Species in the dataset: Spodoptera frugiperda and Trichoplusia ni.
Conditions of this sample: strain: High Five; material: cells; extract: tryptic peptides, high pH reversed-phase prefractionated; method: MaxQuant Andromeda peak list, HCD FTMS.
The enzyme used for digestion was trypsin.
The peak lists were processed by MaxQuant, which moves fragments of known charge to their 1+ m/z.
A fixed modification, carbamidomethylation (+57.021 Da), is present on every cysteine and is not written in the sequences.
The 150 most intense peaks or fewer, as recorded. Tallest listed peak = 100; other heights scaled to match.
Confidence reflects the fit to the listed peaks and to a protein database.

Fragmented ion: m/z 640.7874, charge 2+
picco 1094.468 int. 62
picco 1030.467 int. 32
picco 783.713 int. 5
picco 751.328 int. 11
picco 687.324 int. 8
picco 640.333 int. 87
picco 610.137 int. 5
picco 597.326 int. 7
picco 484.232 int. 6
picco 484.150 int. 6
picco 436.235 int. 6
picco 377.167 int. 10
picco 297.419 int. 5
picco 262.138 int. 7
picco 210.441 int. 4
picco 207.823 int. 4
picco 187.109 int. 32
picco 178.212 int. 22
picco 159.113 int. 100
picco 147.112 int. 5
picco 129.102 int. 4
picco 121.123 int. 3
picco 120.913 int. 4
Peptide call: SVDDIM(ox)QVDDK, 99%
PTMs: oxidation on M6 | Theoretical neutral mass: 1279.5602 Da | Precursor mass error: +0.0 ppm | Intensity explained: 61% | Cleavages seen: 5 of 10 | Source protein: BAG domain-containing protein Samui isoform X1 (LOC113494748, A0A7E5VL35)
Ion assignments:
- y1, 147.112
- y2, 262.138
- y3, 377.167
- y6, 751.328
- y9, 1094.468
- b2, 187.109
- y1-H2O, 129.102
- y9-CH4SO, 1030.467
- a2, 159.113